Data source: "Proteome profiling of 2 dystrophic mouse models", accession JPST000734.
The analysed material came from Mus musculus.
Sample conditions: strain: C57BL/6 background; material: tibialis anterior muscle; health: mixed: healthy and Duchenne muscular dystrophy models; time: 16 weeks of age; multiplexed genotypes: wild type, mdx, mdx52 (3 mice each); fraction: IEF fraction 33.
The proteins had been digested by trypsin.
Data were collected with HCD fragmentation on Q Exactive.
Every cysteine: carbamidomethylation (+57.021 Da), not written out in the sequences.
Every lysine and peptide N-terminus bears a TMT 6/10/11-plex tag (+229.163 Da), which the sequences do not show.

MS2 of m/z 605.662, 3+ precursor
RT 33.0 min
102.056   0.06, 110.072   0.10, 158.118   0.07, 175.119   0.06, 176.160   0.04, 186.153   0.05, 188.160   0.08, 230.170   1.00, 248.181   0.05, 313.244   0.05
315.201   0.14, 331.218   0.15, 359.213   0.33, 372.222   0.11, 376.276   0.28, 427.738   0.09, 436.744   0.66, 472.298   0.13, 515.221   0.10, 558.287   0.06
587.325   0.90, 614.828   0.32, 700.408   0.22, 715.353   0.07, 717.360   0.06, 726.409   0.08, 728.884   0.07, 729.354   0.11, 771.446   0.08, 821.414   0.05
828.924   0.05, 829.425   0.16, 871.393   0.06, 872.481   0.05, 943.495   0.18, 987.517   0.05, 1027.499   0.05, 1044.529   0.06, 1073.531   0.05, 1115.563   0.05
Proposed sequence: ELDIAGDED[Dehydrated]NRK - good, 85%
PTMs: dehydration on D9; Elemental formula: C71[13C]8H129N19[15N]2O27; Explained intensity: 80%; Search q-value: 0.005; Taxon: Mus musculus; Neutral mass: 1813.964 Da
Peak assignments:
| m/z | ion |
|---|---|
| 230.170 | whole tag |
| 587.325 | b3 |
| 436.744 | y5(2+) |
| 359.213 | b1 |
| 614.828 | y9(2+) |
| 376.276 | y1 |
| 700.408 | b4 |
| 943.495 | b7 |
| 331.218 | a1 |
| 315.201 | y3-17(2+) |
| 472.298 | b2 |
| 372.222 | y4(2+) |
| 427.738 | y5-18(2+) |
| 771.446 | b5 |
| 726.409 | y4-17 |
| 728.884 | y11(2+) |
| 102.056 | E immonium |
| 558.287 | y8(2+) |
| 1044.529 | y7 |
| 1115.563 | y8 |
| 1027.499 | y7-17 |
| 872.481 | y5 |